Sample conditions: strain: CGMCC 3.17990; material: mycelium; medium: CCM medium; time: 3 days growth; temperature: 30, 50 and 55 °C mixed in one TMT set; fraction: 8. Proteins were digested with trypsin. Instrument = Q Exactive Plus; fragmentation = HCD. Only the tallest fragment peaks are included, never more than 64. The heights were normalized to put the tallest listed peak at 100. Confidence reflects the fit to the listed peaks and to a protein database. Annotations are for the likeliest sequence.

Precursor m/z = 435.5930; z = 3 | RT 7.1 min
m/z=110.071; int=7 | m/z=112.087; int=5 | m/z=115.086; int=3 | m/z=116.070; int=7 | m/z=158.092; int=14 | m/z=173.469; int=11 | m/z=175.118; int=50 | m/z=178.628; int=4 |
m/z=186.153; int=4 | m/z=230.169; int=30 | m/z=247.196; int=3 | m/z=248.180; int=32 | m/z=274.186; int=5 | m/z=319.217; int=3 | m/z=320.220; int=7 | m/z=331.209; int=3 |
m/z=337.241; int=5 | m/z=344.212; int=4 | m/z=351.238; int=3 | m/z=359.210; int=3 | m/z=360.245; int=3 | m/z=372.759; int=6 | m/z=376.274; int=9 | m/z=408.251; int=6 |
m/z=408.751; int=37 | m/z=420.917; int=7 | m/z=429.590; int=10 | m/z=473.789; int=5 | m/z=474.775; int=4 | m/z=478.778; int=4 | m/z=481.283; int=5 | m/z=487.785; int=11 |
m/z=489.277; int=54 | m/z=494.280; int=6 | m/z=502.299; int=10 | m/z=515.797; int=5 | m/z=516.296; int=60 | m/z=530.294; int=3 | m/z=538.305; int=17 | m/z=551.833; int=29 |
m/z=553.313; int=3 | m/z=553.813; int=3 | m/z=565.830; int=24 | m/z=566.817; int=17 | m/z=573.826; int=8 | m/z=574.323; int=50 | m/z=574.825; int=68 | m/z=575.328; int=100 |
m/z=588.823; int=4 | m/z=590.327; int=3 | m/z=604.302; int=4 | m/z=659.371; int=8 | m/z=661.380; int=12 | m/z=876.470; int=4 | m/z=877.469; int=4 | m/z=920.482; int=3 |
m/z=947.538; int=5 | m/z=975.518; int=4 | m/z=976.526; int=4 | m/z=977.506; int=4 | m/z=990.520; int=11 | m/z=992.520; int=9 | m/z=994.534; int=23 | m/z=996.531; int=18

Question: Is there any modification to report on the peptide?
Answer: Yes, the peptide is modified: a TMT 6/10/11-plex tag on the N-terminus and a TMT 6/10/11-plex tag on K2.

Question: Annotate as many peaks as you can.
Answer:
- 516.296: b6++
- 489.277: y5
- 175.118: y1
- 408.751: b3++
- 230.169: whole tag
- 565.830: b7++
- 158.092: y1-NH3
- 487.785: b5++
- 429.590: precursor-H2O+++
- 112.087: imm. R-NH3
- 481.283: y7++
- 274.186: y2
- 604.302: y6
- 344.212: b1
- 478.778: b5-H2O++
- 331.209: y3
- 351.238: b2++

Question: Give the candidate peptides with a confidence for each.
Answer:
1) (+229.16)-NK(+229.16)DGTGVR	99%